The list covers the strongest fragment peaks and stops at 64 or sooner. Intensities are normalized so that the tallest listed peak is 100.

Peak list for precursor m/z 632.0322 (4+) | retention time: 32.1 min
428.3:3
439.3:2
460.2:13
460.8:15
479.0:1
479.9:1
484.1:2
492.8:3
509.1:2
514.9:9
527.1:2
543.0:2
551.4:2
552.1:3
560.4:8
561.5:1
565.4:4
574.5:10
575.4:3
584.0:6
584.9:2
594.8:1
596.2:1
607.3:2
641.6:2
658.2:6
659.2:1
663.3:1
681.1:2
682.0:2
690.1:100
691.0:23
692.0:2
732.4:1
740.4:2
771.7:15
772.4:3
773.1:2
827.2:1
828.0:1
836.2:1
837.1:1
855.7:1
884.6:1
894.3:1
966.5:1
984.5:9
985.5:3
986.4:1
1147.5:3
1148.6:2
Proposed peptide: M[Oxidation]KYSVDDEYPDLSVHNNHM[Oxidation]AK
Conf.: 90%
Monoisotopic mass: 2524.0999 Da
Precursor error: -0.1 ppm
Matched intensity: 62%
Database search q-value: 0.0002
Species: Gallus gallus
Neutral mass: 2524.100 Da
Ion assignments:
428.3:3 "?"
439.3:2 "b3"
460.2:13 "y12+++"
460.8:15 "?"
479.0:1 "?"
479.9:1 "?"
484.1:2 "?"
492.8:3 "b8++"
509.1:2 "?"
514.9:9 "y13+++"
527.1:2 "?"
543.0:2 "?"
551.4:2 "?"
552.1:3 "?"
560.4:8 "?"
561.5:1 "?"
565.4:4 "?"
574.5:10 "b9++"
575.4:3 "?"
584.0:6 "y10++"
584.9:2 "?"
594.8:1 "?"
596.2:1 "?"
607.3:2 "b5-H2O"
641.6:2 "y11++"
658.2:6 "?"
659.2:1 "?"
663.3:1 "?"
681.1:2 "?"
682.0:2 "?"
690.1:100 "y12++"
691.0:23 "?"
692.0:2 "?"
732.4:1 "?"
740.4:2 "?"
771.7:15 "y13++ or b13-H2O++"
772.4:3 "?"
773.1:2 "?"
827.2:1 "?"
828.0:1 "?"
836.2:1 "?"
837.1:1 "?"
855.7:1 "?"
884.6:1 "?"
894.3:1 "?"
966.5:1 "?"
984.5:9 "b8"
985.5:3 "b8 13C"
986.4:1 "?"
1147.5:3 "b9"
1148.6:2 "b9 13C"

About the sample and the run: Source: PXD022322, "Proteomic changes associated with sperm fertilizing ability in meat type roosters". Sample organism: Gallus gallus. Sample conditions: material: spermatozoa. enzyme=trypsin. Recorded on LTQ Orbitrap Velos. Fragment tolerance: 0.5 m/z.